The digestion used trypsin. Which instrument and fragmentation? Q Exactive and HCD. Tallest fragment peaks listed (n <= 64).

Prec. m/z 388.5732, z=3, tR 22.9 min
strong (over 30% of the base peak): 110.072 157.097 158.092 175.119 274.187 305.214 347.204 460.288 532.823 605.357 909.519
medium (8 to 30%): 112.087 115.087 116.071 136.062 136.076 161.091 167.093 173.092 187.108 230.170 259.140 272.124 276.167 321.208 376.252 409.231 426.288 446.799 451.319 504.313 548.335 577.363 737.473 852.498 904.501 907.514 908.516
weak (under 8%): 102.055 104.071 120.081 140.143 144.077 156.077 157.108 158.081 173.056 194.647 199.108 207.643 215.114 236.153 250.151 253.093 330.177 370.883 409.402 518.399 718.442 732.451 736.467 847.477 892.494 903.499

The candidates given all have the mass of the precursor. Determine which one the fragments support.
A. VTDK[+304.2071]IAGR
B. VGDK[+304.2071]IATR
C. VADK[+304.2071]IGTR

VGDK[+304.2071]IATR, labeled B. Number of matched b and y ions: 2 for A, 9 for B and 4 for C.

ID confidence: 99%
Ion assignments:
- y1, 175.119
- y2, 276.167
- y3, 347.204
- y4, 460.288
- y5 2+, 446.799
- y6 2+, 504.313
- y7 2+, 532.823
- b2, 157.097
- b3, 272.124
- y1-H2O, 157.108
- y1-NH3, 158.092
- y2-NH3, 259.140
- y3-NH3, 330.177
- internal GDK[+304.2071], 605.357
- internal GDK[+304.2071]I, 718.442
- imm. R-NH3, 112.087
- intact tag, 305.214